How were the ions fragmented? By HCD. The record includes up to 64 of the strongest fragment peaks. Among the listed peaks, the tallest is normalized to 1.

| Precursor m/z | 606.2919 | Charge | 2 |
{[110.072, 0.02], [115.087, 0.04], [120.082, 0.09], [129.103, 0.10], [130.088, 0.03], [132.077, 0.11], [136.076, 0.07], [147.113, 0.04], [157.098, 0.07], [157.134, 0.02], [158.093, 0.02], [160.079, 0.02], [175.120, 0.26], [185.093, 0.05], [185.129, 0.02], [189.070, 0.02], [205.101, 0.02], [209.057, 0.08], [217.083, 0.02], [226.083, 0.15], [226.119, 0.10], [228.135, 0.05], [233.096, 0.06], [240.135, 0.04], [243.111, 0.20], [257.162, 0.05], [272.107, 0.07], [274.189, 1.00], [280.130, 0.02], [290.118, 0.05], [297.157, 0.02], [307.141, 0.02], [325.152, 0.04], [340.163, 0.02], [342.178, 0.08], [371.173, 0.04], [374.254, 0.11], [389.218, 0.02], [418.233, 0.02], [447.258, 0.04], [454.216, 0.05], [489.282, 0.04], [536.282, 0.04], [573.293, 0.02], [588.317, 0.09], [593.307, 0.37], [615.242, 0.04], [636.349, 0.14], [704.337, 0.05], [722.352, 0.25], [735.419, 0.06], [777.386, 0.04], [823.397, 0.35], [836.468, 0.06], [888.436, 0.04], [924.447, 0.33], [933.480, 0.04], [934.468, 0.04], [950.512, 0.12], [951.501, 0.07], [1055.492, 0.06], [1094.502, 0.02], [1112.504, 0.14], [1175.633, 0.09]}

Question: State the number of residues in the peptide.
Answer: 11 residues.

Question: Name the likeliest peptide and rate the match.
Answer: VGMTTEGFDVR, probability 99%

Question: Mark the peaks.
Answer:
* 274.189 = y2
* 593.307 = y5
* 823.397 = y7
* 924.447 = y8
* 175.120 = y1
* 722.352 = y6
* 1112.504 = y10
* 129.103 = a2
* 120.082 = imm(F)
* 272.107 = internal-GMT-H2O
* 157.098 = b2
* 1055.492 = y9
* 233.096 = internal-MT
* 704.337 = y6-H2O
* 290.118 = internal-GMT
* 454.216 = y8-NH3++
* 257.162 = y2-NH3
* 536.282 = y4
* 371.173 = b4-H2O
* 158.093 = y1-NH3
* 389.218 = y3
* 205.101 = internal-MT-CO
* 1094.502 = y10-H2O
* 297.157 = y5++
* 189.070 = internal-GM

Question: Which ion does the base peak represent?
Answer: The peak at m/z 274.189 is y2: the last 2 residues (VR), charge 1+.

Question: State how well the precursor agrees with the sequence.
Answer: Taking 606.2899 as the calculated m/z, the error equals +3.3 ppm.

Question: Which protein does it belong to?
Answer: Intraflagellar transport protein 70A (IFT70A, Q86WT1), residues 227 to 237.